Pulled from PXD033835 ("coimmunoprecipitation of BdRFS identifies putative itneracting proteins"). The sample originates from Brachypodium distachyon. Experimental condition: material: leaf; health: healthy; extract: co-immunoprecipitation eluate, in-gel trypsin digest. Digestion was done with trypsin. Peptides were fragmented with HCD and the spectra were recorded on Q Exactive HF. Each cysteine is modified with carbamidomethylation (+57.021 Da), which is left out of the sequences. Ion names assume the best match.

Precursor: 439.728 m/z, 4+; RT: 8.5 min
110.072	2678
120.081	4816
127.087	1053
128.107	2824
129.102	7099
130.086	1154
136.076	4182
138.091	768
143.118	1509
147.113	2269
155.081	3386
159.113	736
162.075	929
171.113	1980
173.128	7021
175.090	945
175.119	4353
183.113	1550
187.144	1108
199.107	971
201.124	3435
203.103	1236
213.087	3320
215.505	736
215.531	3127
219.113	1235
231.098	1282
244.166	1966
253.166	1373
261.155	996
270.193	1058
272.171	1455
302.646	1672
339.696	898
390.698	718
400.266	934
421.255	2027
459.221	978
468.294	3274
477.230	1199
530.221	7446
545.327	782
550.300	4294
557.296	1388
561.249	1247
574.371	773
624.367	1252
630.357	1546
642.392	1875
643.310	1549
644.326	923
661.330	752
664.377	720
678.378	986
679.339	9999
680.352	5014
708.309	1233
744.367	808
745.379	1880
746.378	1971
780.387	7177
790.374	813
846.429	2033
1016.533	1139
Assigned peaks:
mz,ion
175.119,y1 +R
272.171,y2 +P
400.266,y3 +K
630.357,y5 +TE
745.379,y6 +D
846.429,y7 +T
1016.533,y9 +GL
557.296,y10 2+ +P
530.221,b5
643.310,b6 +L
Best candidate: KGDNDLPGLTDTEKPR
Confidence: 0.99
Mods: none
Elemental formula: C73H122N22O28
Share of listed intensity explained: 17%
Backbone bonds with an ion: 9 of 15
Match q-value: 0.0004
Observed mass: 1754.883 Da